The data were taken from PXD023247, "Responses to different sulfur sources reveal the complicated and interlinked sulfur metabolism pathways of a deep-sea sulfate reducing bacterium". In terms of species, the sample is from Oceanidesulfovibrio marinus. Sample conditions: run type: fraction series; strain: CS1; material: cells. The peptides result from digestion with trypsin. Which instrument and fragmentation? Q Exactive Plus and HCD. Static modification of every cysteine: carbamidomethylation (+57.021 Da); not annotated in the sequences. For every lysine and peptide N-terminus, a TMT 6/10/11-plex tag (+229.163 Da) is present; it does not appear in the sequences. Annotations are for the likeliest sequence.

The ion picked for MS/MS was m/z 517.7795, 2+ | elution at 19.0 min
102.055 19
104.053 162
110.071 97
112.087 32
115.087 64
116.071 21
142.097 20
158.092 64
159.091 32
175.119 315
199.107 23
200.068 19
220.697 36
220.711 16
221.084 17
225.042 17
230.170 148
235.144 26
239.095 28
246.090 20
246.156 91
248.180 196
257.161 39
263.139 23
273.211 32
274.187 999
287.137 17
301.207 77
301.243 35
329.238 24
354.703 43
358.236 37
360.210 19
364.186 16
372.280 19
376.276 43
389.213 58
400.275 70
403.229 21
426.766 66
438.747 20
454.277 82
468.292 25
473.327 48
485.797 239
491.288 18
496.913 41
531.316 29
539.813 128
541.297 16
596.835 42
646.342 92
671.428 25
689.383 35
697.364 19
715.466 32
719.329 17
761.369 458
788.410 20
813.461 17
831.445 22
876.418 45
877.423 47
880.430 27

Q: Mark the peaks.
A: 175.119 y1, 274.187 y2, 389.213 y3, 301.207 b1, 400.275 b2, 531.316 b3, 646.342 b4, 761.369 b5, 158.092 y1-NH3, 257.161 y2-NH3, 273.211 a1, 372.280 a2, 104.053 imm. M, 112.087 imm. R-NH3, 230.170 whole tag

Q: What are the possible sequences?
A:
  AVMDDVR (0.99)

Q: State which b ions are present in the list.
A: b1, b2, b3, b4 and b5.

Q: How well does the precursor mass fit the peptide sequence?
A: The theoretical value, m/z 517.7787, yields a relative error of +1.5 ppm.

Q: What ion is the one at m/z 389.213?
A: m/z 389.213 corresponds to y3, i.e. the last 3 residues (DVR), charge 1+.